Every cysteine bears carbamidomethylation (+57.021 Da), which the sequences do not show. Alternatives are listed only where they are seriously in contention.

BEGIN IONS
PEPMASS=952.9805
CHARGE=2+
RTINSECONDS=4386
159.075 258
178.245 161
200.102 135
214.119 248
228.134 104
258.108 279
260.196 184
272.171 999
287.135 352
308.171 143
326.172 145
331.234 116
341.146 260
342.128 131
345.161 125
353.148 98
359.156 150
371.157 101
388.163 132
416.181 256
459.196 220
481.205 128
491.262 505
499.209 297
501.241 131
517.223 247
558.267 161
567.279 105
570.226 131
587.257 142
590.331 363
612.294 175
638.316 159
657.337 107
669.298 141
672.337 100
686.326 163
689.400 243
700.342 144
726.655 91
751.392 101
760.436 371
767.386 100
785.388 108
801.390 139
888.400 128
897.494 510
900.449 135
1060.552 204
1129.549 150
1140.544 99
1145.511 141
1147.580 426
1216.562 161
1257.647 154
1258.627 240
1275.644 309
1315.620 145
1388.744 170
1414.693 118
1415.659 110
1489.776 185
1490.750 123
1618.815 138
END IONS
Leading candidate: SAQETIQSYHAVVCALK (99%)
Theoretical neutral mass: 1903.9462 Da
Precursor error: +0.1 ppm
Observed mass: 1903.946 Da
Stretches of unproven order: S1-A2, L16-K17
What each peak is:
ion	m/z
b2	159.075
int(AQ)	200.102
int(QE)	258.108
y2	260.196
b3	287.135
int(HAV)	308.171
y3	331.234
int(QET-18)	341.146
int(CAL)	345.161
int(QET)	359.156
int(SYH)	388.163
b4	416.181
int(SYHA)	459.196
y4	491.262
b5-18	499.209
b5	517.223
y5	590.331
b6-18	612.294
y6	689.400
y7	760.436
y14-17^2	801.390
y8	897.494
y16-18^2	900.449
y9	1060.552
b10	1145.511
y10	1147.580
b11	1216.562
y11-18	1257.647
y11-17	1258.627
y11	1275.644
b12	1315.620
y12	1388.744
b13	1414.693
y13	1489.776
y14	1618.815

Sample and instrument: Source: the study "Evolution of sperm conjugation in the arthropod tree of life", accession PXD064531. Experimental condition: organism: Cuerna striata; material: spermatostyles (pooled from several males); extract: SDS-PAGE gel slice, in-gel tryptic digest; fraction: gel slice 3. Digestion was done with trypsin. Recorded on Orbitrap Fusion Lumos.